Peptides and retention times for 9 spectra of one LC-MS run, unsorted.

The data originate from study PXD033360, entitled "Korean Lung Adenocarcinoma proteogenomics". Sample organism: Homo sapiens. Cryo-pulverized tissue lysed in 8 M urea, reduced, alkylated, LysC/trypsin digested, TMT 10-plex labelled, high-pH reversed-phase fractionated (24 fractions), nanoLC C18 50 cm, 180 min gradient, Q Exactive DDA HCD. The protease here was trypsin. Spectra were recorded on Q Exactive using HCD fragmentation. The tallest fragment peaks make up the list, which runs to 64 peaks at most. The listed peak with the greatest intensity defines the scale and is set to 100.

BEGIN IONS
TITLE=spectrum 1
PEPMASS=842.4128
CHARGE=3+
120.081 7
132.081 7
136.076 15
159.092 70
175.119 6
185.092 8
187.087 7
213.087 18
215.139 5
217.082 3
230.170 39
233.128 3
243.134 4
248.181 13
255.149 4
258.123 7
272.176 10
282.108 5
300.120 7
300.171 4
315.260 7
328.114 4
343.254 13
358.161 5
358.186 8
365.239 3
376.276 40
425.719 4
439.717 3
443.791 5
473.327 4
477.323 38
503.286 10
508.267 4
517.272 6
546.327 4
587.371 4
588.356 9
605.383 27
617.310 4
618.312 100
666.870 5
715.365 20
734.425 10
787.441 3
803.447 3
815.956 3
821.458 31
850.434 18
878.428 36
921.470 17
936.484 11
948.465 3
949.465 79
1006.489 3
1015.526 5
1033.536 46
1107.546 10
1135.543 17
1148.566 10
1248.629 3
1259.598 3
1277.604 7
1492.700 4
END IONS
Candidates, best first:
#1 (+229.16)-IC(+57.02)DPYAWLEDPDSEQTK(+229.16) - almost certain, 99%
Fragment assignments: {"618.31": "b3", "949.47": "b6", "159.09": "immonium W", "1033.54": "y7", "376.28": "y1", "230.17": "tag ion", "477.32": "y2", "878.43": "b5", "821.46": "y5", "605.38": "y3", "715.37": "b4", "213.09": "internal-DP", "850.43": "a5", "1135.54": "b7", "921.47": "a6", "136.08": "immonium Y", "343.25": "b1", "936.48": "y6", "272.18": "internal-WL-28", "734.43": "y4", "1148.57": "y8", "1107.55": "a7", "503.29": "b2", "588.36": "y3-17", "185.09": "internal-DP-28", "1277.60": "y9", "300.12": "internal-PDS", "258.12": "internal-AW", "315.26": "a1", "517.27": "y7^2", "282.11": "internal-PDS-18", "358.16": "internal-LED", "215.14": "internal-LE-28", "1015.53": "y7-18", "508.27": "y7-18^2", "328.11": "internal-DPD", "1492.70": "b10", "587.37": "y3-18", "300.17": "internal-WL", "243.13": "internal-LE", "1248.63": "b8", "803.45": "y5-18", "1259.60": "y9-18", "217.08": "internal-SE"}
Elution time: 164.8 minutes

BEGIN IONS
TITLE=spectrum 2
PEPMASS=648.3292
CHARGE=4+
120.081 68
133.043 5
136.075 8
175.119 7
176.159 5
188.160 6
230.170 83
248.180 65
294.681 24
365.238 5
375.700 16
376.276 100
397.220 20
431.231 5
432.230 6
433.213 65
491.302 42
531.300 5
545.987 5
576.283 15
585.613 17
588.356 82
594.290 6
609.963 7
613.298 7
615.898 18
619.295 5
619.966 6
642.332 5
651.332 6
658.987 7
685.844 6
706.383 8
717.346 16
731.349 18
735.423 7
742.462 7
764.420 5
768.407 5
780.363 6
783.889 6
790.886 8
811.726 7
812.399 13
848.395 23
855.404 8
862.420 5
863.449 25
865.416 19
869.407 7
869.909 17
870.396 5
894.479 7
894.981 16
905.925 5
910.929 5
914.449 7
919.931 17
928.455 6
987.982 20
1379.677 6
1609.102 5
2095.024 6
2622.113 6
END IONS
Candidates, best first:
#1 (+229.16)-FGC(+57.02)RDPVRTC(+57.02)FETFPDK(+229.16) - almost certain, 99%
Fragment assignments: {"376.28": "y1", "230.17": "tag ion", "588.36": "y3", "120.08": "immonium F", "433.21": "b5^2", "491.30": "y2", "863.45": "y12^2", "294.68": "y3^2", "848.40": "b5-17", "865.42": "b5", "731.35": "b10-17^2", "919.93": "b13-17^2", "585.61": "b12^3", "375.70": "b4^2", "576.28": "b3-18", "869.41": "b12-17^2", "735.42": "y4", "651.33": "b9-17^2", "594.29": "b3", "133.04": "immonium C(cam)", "619.30": "b13^3"}
Elution time: 128.3 minutes

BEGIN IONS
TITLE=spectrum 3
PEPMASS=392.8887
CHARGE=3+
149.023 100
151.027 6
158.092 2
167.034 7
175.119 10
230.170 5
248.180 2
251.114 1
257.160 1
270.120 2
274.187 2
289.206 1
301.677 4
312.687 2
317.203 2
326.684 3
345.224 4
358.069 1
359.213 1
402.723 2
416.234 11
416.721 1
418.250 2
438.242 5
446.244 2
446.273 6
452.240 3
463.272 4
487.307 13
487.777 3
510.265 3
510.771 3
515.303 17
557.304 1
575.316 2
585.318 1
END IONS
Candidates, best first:
#1 (+229.16)-SERETAVR - almost certain, 99%
Fragment assignments: {"175.12": "y1", "446.27": "y4", "230.17": "tag ion", "301.68": "b3^2", "345.22": "y3", "452.24": "b6^2", "158.09": "y1-17", "446.24": "b2", "575.32": "y5", "317.20": "b1", "274.19": "y2", "418.25": "a2", "416.72": "b5^2", "585.32": "b3-17", "289.21": "a1", "557.30": "y5-18", "257.16": "y2-17"}
Elution time: 49.7 minutes

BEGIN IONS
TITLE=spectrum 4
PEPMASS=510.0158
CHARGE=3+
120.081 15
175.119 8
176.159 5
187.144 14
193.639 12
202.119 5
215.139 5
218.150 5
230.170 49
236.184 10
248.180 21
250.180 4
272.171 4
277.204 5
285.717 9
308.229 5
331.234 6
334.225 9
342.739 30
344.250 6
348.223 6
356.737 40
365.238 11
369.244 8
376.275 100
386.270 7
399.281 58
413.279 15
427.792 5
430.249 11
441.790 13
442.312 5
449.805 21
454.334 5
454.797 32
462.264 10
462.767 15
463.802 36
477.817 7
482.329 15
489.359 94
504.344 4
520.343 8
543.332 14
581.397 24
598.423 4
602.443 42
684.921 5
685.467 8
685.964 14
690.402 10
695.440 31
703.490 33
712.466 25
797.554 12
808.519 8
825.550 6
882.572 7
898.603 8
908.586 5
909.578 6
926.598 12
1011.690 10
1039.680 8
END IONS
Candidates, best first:
#1 (+229.16)-RLVNITIIK(+229.16) - almost certain, 99%
Fragment assignments: {"376.28": "y1", "489.36": "y2", "230.17": "tag ion", "602.44": "y3", "356.74": "b4^2", "463.80": "b6^2", "703.49": "y4", "454.80": "b6-18^2", "695.44": "b4-17", "712.47": "b4", "581.40": "b3-17", "413.28": "b5^2", "482.33": "b2-17", "187.14": "internal-IT-28", "926.60": "b6", "193.64": "b1^2", "797.55": "a5", "1011.69": "a7", "808.52": "b5-17", "898.60": "a6", "1039.68": "b7", "520.34": "b7^2", "386.27": "b1", "909.58": "b6-17", "348.22": "b4-17^2", "825.55": "b5", "215.14": "internal-IT", "908.59": "b6-18", "250.18": "b2^2", "504.34": "precursor-17^3", "598.42": "b3"}
Elution time: 134.4 minutes

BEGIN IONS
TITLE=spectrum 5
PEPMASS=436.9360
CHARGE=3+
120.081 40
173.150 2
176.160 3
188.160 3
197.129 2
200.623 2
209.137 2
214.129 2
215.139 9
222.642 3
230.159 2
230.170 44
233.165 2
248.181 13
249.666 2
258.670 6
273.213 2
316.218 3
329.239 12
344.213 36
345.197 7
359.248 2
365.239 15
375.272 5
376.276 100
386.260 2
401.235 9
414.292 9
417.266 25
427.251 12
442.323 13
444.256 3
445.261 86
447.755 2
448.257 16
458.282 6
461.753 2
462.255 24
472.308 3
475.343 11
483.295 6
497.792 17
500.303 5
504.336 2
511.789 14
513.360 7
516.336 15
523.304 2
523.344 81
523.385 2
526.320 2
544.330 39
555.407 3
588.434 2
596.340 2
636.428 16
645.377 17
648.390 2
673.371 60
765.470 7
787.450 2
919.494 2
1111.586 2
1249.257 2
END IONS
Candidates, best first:
#1 (+229.16)-NTVEIFK(+229.16) - almost certain, 99%
Fragment assignments: {"376.28": "y1", "445.26": "b2", "523.34": "y2", "673.37": "b4", "230.17": "tag ion", "120.08": "immonium F", "544.33": "b3", "344.21": "b1", "417.27": "a2", "645.38": "a4", "636.43": "y3", "516.34": "a3", "427.25": "b2-18", "765.47": "y4", "483.30": "y6^2", "316.22": "a1", "526.32": "b3-18", "359.25": "y1-17"}
Elution time: 131.2 minutes

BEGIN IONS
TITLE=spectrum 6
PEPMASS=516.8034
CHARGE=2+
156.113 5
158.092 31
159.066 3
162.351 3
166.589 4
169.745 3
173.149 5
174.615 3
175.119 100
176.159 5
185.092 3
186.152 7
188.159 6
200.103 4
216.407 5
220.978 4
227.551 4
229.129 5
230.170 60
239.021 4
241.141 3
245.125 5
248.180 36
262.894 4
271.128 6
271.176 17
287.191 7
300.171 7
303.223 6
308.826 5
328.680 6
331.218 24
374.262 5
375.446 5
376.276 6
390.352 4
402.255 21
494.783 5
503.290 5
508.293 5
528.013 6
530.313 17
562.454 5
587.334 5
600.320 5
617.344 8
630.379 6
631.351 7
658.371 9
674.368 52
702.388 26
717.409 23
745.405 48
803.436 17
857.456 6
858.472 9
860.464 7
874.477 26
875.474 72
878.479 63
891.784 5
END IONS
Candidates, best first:
#1 (+229.16)-TAQSGALR - almost certain, 99%
Fragment assignments: {"175.12": "y1", "230.17": "tag ion", "674.37": "b5", "745.41": "b6", "158.09": "y1-17", "702.39": "y7", "331.22": "b1", "717.41": "a6", "402.26": "b2", "271.18": "y2-17", "530.31": "b3", "617.34": "b4", "631.35": "y6", "303.22": "a1", "503.29": "y5", "374.26": "a2", "508.29": "precursor-17^2", "600.32": "b4-17", "200.10": "internal-AQ"}
Elution time: 66.8 minutes

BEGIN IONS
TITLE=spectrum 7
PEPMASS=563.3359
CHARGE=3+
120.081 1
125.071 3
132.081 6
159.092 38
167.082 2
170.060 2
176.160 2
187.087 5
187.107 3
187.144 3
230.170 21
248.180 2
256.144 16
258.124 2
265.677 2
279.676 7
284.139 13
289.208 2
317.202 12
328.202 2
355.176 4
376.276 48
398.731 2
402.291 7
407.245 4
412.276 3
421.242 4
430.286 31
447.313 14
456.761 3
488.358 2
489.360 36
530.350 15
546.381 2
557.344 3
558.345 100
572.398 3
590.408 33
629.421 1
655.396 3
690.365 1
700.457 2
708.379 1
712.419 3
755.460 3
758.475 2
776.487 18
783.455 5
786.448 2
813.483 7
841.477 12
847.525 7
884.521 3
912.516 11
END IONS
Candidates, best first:
#1 (+229.16)-SLQPWAWTLK(+229.16) - almost certain, 99%
Fragment assignments: {"558.35": "b3", "376.28": "y1", "159.09": "immonium W", "489.36": "y2", "590.41": "y3", "430.29": "b2", "230.17": "tag ion", "776.49": "y4", "256.14": "internal-PW-28", "530.35": "a3", "284.14": "internal-PW", "317.20": "b1", "841.48": "b5", "912.52": "b6", "813.48": "a5", "847.53": "y5", "402.29": "a2", "355.18": "internal-PWA", "655.40": "b4", "572.40": "y3-18", "412.28": "b2-18", "884.52": "a6", "258.12": "internal-WA", "758.48": "y4-18", "289.21": "a1"}
Elution time: 165.9 minutes

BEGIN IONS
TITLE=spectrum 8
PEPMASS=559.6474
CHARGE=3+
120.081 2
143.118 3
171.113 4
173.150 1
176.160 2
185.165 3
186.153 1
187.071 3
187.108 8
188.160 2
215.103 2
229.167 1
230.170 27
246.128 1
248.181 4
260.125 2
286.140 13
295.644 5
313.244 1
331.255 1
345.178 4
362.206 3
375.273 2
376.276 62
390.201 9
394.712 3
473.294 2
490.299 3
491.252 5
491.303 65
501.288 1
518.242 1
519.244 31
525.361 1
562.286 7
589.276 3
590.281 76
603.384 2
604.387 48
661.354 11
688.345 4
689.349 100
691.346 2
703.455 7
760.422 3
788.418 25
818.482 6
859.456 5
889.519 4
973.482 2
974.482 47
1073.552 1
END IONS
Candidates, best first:
#1 (+229.16)-C(+57.02)EAVVADVLDK(+229.16) - almost certain, 99%
Fragment assignments: {"689.35": "b4", "590.28": "b3", "491.30": "y2", "376.28": "y1", "604.39": "y3", "974.48": "b7", "519.24": "b2", "230.17": "tag ion", "788.42": "b5", "286.14": "internal-VAD", "661.35": "a4", "390.20": "b1", "187.11": "internal-DV-28", "703.46": "y4", "562.29": "a3", "818.48": "y5", "491.25": "a2", "859.46": "b6", "171.11": "internal-AV", "889.52": "y6", "362.21": "a1", "143.12": "internal-AV-28", "760.42": "a5", "187.07": "internal-AD", "473.29": "y2-18", "215.10": "internal-DV", "1073.55": "b8"}
Elution time: 150.6 minutes

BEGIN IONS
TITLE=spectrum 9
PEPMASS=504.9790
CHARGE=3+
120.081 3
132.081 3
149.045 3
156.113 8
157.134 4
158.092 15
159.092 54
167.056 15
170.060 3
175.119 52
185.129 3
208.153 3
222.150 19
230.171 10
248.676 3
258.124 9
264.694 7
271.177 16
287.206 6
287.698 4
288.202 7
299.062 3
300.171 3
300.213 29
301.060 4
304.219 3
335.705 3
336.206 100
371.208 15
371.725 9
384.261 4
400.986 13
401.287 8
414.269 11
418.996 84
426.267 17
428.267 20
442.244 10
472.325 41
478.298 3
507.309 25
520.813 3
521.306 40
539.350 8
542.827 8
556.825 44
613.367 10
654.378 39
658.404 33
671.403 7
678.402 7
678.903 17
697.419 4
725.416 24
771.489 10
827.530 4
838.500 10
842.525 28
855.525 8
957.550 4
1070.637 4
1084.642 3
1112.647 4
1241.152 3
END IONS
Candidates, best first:
#1 (+229.16)-GRLDALWALLR - almost certain, 99%
Fragment assignments: {"336.21": "b4^2", "159.09": "immonium W", "175.12": "y1", "556.83": "b8^2", "472.33": "y4", "521.31": "b7^2", "654.38": "b4-17", "658.40": "y5", "842.53": "y7", "725.42": "b5-17", "428.27": "b6^2", "222.15": "b2^2", "426.27": "b2-17", "271.18": "y2-17", "158.09": "y1-17", "371.21": "internal-ALW", "771.49": "y6", "230.17": "tag ion", "613.37": "b9^2", "838.50": "b6-17", "442.24": "internal-ALWA", "258.12": "internal-WA", "371.73": "b5^2", "401.29": "y3", "855.53": "b6", "539.35": "b3-17", "671.40": "b4", "288.20": "y2", "157.13": "internal-AL-28", "957.55": "y8", "827.53": "a6", "384.26": "y3-17", "1070.64": "y9", "1112.65": "b8", "300.17": "internal-LW", "1084.64": "a8", "185.13": "internal-AL"}
Elution time: 166.1 minutes